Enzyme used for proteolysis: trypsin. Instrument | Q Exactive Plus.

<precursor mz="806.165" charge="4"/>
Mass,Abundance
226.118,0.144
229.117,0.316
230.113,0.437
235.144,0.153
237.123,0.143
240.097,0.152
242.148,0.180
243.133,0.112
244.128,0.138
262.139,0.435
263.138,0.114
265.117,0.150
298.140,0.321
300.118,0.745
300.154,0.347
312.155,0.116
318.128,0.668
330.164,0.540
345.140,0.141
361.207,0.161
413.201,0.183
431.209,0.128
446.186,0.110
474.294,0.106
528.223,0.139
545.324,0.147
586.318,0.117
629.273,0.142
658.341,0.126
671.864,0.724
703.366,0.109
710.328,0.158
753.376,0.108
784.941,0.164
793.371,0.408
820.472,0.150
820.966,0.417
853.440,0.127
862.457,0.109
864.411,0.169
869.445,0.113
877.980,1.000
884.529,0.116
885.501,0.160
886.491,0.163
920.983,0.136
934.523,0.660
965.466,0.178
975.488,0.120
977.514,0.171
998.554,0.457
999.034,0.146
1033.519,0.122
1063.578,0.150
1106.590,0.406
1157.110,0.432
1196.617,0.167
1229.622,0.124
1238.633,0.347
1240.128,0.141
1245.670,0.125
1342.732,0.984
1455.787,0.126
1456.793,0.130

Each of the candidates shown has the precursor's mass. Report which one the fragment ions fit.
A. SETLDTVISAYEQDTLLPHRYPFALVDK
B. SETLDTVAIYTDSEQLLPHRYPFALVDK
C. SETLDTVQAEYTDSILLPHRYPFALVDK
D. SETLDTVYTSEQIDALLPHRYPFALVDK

D (SETLDTVYTSEQIDALLPHRYPFALVDK).

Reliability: confident
Peak labels:
- 229.117: LD internal
- 235.144: VY-CO internal
- 237.123: YT-CO internal
- 242.148: QI internal
- 244.128: y2-H2O
- 262.139: y2
- 263.138: VY internal
- 265.117: YT internal
- 300.118: b3-H2O
- 300.154: IDA internal
- 312.155: TLD-H2O internal
- 318.128: b3
- 330.164: TLD internal
- 345.140: SEQ internal
- 361.207: y3
- 413.201: b4-H2O
- 431.209: b4
- 446.186: TSEQ internal
- 474.294: y4
- 528.223: b5-H2O
- 545.324: y5
- 629.273: b6-H2O
- 671.864: y11(2+)
- 784.941: y13(2+)
- 820.472: y14(2+)
- 877.980: y15(2+)
- 934.523: y16(2+)
- 998.554: y17(2+)
- 1106.590: y19(2+)
- 1157.110: y20(2+)
- 1229.622: y21-H2O(2+)
- 1238.633: y21(2+)
- 1245.670: y10
- 1342.732: y11
- 1455.787: y12
- 1456.793: y12+i